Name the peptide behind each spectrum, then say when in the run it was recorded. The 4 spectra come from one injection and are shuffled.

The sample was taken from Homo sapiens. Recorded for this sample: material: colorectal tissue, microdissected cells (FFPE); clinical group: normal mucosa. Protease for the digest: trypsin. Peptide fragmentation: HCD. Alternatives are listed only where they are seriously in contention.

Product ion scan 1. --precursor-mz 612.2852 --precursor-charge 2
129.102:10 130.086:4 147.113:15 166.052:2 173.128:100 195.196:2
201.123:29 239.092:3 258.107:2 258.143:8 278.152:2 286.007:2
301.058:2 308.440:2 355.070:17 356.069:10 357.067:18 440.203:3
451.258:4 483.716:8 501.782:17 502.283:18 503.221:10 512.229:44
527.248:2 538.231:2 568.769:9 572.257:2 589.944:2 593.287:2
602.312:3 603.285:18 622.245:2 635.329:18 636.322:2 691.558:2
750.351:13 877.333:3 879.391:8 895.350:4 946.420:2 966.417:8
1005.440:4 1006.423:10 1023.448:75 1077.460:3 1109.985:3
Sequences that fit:
1. SLGSEDSRNMK (confident)
Fragment assignments: y1 at 147.11, y2 at 278.15, y5 at 635.33, y6 at 750.35, y7 at 879.39, y7^2 at 440.20, y8 at 966.42, y8^2 at 483.72, y9 at 1023.45, y9^2 at 512.23, y10^2 at 568.77, b2 at 201.12, b3 at 258.14, b9 at 946.42, b10 at 1077.46, y1-H2O at 129.10, y1-NH3 at 130.09, y9-H2O at 1005.44, y9-NH3 at 1006.42, y9-H2O^2 at 503.22, a2 at 173.13, precursor-H2O^2 at 603.29
Elution time: 33.9 minutes

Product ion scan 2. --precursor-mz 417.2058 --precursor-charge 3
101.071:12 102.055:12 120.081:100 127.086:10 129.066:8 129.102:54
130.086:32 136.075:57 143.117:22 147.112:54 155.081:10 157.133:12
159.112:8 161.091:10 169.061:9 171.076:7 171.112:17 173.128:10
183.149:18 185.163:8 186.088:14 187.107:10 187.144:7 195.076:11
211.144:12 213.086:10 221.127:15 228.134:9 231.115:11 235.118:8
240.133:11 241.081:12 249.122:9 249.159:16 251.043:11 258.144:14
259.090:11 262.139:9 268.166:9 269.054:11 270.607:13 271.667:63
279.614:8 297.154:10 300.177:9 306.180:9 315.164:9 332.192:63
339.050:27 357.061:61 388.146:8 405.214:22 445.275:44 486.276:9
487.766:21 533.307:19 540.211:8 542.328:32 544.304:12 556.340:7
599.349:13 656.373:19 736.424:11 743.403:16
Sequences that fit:
1. EEFTSGGPLGQK (confident)
Fragment assignments: y1 at 147.11, y3 at 332.19, y4 at 445.28, y5 at 542.33, y5^2 at 271.67, y6 at 599.35, y6^2 at 300.18, y7 at 656.37, y8 at 743.40, b2 at 259.09, y1-H2O at 129.10, y1-NH3 at 130.09, y2-NH3 at 258.14, y3-NH3 at 315.16, b2-H2O at 241.08, b3-H2O at 388.15, a1 at 102.06, int(GP-CO) at 127.09, int(LG-CO) at 143.12, int(GP) at 155.08, int(LG) at 171.11, int(PL-CO) at 183.15, int(GQ) at 186.09, int(PL) at 211.14, int(FT-CO) at 221.13, int(FT) at 249.12, int(GPL) at 268.17, immonium Q at 101.07, immonium F at 120.08
Elution time: 84.0 minutes

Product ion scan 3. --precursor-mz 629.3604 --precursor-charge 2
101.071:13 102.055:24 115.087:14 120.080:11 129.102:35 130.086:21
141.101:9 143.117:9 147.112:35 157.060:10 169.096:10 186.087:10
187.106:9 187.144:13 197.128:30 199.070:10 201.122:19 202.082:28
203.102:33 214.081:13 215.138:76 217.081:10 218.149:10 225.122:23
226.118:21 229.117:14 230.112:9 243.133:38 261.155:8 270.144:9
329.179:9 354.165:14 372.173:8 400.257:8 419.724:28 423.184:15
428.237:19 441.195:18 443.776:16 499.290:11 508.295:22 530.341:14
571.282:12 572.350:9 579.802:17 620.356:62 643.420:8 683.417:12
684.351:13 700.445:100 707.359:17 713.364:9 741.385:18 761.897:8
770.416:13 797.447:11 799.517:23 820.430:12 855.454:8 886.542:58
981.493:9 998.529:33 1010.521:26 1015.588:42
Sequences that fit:
1. ELESVGIRLNK (confident)
Fragment assignments: y1 at 147.11, y2 at 261.16, y4 at 530.34, y5 at 643.42, y6 at 700.45, y7 at 799.52, y7^2 at 400.26, y8 at 886.54, y8^2 at 443.78, y9 at 1015.59, y9^2 at 508.30, b2 at 243.13, b3 at 372.17, b9^2 at 499.29, y1-H2O at 129.10, y1-NH3 at 130.09, y6-NH3 at 683.42, b2-H2O at 225.12, b3-H2O at 354.17, b4-H2O at 441.20, a1 at 102.06, a2 at 215.14, precursor-H2O^2 at 620.36, int(SV-H2O) at 169.10, int(SV) at 187.11, int(ES-H2O) at 199.07, int(ES) at 217.08
Elution time: 94.6 minutes

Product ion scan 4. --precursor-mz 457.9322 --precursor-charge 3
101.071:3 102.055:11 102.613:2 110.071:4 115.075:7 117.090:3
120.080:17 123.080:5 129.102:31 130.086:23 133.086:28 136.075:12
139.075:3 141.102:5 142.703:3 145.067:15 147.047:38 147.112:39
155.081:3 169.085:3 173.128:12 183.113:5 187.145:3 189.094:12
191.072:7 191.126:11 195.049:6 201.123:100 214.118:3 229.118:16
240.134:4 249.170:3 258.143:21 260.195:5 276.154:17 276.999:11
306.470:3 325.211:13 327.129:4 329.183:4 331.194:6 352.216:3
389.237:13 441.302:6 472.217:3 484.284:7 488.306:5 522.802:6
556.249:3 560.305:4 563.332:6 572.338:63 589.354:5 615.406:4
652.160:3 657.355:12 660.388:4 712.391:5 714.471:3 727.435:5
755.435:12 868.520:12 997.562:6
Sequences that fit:
1. DLVRVEATVIEK (confident)
Fragment assignments: y1 at 147.11, y2 at 276.15, y3 at 389.24, y4 at 488.31, y5 at 589.35, y6 at 660.39, y9^2 at 522.80, y10^2 at 572.34, b2 at 229.12, b4 at 484.28, b6 at 712.39, y1-H2O at 129.10, y1-NH3 at 130.09, y2-H2O at 258.14, y10-H2O^2 at 563.33, a2 at 201.12, immonium E at 102.06
Elution time: 174.7 minutes